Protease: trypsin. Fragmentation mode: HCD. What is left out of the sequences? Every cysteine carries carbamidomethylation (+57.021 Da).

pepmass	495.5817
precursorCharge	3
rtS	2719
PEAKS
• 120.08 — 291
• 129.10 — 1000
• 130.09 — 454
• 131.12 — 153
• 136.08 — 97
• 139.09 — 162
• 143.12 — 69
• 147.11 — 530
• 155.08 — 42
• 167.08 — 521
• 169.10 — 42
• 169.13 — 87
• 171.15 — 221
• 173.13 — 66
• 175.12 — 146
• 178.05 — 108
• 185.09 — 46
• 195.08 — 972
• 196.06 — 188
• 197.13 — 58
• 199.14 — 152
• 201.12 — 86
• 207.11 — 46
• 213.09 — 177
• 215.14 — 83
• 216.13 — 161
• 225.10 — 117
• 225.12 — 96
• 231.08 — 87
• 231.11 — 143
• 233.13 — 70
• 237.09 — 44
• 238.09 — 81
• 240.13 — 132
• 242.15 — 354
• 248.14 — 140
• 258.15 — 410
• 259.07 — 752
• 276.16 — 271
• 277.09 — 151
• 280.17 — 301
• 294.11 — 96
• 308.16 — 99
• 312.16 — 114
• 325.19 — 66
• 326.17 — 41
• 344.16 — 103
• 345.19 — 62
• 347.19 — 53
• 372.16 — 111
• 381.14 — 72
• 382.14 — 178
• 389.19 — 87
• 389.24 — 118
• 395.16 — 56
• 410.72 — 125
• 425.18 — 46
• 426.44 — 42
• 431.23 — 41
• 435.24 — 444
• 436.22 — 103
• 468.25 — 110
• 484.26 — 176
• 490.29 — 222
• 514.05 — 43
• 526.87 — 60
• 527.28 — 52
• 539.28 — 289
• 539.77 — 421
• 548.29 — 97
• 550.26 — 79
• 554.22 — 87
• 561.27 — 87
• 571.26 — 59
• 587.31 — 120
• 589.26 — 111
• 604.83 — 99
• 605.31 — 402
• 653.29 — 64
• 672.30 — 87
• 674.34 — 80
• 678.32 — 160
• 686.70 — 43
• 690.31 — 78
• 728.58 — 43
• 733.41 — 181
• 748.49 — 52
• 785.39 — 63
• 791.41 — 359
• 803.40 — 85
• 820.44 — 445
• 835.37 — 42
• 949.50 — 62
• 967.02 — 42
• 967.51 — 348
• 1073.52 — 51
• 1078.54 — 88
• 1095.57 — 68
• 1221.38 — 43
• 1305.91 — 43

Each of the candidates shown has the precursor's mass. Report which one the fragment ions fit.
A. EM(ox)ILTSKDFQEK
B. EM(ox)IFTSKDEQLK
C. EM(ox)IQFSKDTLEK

Final answer: C, EM(ox)IQFSKDTLEK.

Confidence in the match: confident
Assigned peaks:
y1-H2O	129.10
b2-H2O	259.07
y1	147.11
y1-NH3	130.09
y7	820.44
y9-NH3^2	539.77
y2-H2O	258.15
y5	605.31
y8	967.51
immonium F	120.08
y9-H2O^2	539.28
y2	276.16
y4	490.29
y6	733.41
b2-CH4SO	213.09
y8^2	484.26
b2	277.09
y7^2	410.72
y5-H2O	587.31
y3	389.24
b3-H2O	372.16
y10^2	604.83
y9^2	548.29
y9-NH3	1078.54
internal M(ox)IQ	389.19
y9	1095.57
y8-H2O	949.50
b3-CH4SO	326.17